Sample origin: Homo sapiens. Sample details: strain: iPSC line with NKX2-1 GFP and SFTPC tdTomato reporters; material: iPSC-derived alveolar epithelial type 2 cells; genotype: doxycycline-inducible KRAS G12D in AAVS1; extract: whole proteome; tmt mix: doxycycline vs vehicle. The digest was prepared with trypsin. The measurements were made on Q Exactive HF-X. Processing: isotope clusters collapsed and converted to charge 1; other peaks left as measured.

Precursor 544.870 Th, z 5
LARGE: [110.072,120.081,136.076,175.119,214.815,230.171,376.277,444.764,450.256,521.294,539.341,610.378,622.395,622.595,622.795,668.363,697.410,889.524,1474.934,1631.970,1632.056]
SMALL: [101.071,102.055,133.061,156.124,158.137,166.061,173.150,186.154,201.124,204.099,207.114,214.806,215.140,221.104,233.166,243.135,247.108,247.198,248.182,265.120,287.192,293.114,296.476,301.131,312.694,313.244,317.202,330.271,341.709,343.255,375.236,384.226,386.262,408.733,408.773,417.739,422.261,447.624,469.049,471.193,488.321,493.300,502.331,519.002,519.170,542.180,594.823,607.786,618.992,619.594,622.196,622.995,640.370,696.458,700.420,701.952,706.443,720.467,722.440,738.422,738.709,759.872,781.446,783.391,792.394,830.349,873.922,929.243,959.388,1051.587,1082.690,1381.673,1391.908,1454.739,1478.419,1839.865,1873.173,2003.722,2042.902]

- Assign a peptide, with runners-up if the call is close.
  (+229.16)-GYAFIEYEHERDM(+15.99)HSAYK(+229.16)
Reliability: 0.99
Not ruled out: none

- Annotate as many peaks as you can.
  - 102.055: imm. E
- 110.072: imm. H
- 120.081: imm. F
- 136.076: imm. Y
- 215.140: internal-IE-CO
- 230.171: intact tag
- 243.135: internal-IE
- 265.120: internal-EY-CO
- 287.192: b1
- 293.114: internal-EY
- 376.277: y1
- 408.733: y5-H2O 2+
- 417.739: y5 2+
- 422.261: a2
- 450.256: b2
- 493.300: a3
- 521.294: b3
- 539.341: y2
- 610.378: y3
- 640.370: a4
- 668.363: b4
- 697.410: y4
- 759.872: y10 2+
- 781.446: b5
- 1381.673: y9
- 1454.739: y10-CH4SO

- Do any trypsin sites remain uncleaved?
  1 in total, after R11.

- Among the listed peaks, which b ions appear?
  b1, b2, b3, b4 and b5.

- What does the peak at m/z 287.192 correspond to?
  m/z 287.192 is identified as b1, representing the first residue (G), charge 1+.

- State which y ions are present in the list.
  y1, y2, y3, y4, y5, y9 and y10.